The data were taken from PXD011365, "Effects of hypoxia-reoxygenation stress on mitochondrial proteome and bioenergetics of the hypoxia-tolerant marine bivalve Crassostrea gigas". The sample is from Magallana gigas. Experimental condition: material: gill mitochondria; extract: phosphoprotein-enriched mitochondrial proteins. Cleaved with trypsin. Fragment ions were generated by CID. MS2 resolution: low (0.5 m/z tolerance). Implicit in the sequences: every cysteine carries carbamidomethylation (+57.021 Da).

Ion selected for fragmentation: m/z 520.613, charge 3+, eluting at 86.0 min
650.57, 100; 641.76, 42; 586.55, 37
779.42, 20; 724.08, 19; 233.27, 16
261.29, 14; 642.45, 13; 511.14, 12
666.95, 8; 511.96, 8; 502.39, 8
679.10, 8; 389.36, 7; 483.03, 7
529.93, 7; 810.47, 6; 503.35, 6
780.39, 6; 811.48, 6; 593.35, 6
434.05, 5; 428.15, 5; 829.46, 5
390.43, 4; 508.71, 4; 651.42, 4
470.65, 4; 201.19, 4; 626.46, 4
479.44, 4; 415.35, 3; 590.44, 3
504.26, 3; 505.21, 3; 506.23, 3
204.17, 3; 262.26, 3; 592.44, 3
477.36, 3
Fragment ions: 204.17: y2; 829.46: y7; 479.44: y8++; 529.93: y9++; 586.55: y10++; 650.57: y11++; 724.08: y12++; 261.29: b2; 389.36: b3; 502.39: b4; 679.10: b11++; 233.27: a2; 641.76: y11-H2O++ or y11-NH3++
Candidates:
1) IFQITQPHLYDGK [99%]
Elemental formula: C73H110N18O20; Share of listed intensity explained: 64%; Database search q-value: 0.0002; Observed mass: 1558.817 Da